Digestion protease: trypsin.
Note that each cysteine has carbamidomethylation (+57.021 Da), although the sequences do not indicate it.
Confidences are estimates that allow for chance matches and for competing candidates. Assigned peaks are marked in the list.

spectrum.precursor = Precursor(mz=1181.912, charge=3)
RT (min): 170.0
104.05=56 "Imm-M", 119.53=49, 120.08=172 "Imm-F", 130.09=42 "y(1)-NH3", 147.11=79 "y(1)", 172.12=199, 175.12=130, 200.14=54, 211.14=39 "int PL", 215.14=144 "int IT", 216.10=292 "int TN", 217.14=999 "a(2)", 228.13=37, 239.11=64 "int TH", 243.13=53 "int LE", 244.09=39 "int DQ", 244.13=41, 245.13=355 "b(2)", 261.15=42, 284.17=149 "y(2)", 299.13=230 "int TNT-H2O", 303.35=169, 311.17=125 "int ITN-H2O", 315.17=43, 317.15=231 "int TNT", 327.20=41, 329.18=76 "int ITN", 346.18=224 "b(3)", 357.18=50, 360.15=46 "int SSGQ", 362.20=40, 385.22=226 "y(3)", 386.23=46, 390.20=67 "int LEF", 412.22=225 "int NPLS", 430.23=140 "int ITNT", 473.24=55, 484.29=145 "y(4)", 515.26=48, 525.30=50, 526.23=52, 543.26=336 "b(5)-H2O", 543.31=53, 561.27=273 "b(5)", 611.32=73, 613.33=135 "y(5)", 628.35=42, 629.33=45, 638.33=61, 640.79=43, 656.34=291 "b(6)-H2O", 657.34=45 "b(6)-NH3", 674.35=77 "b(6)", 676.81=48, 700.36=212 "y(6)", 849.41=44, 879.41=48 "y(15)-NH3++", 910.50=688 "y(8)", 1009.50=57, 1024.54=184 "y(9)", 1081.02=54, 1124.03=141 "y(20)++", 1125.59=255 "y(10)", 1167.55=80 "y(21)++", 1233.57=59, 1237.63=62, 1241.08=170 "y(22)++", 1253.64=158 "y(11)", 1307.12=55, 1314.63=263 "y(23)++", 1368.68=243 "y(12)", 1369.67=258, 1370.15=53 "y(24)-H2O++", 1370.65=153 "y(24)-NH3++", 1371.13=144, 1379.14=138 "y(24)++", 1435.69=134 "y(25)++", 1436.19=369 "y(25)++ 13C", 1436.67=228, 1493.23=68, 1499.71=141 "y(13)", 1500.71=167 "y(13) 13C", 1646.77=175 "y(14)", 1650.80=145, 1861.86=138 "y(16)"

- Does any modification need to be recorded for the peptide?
  No, nothing to report.

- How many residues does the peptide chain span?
  The peptide has 31 residues.

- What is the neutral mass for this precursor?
  Applying (m/z − 1.00728) × 3 yields 3542.714 Da.

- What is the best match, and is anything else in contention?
  MITNTILEFFSSGQLSQFMDQTNPLSEVTHK [99%]

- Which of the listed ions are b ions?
  b2, b3, b5 and b6.

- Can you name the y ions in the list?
  y1, y2, y3, y4, y5, y6, y8, y9, y10, y11, y12, y13, y14, y16, y20, y21, y22, y23, y24 and y25.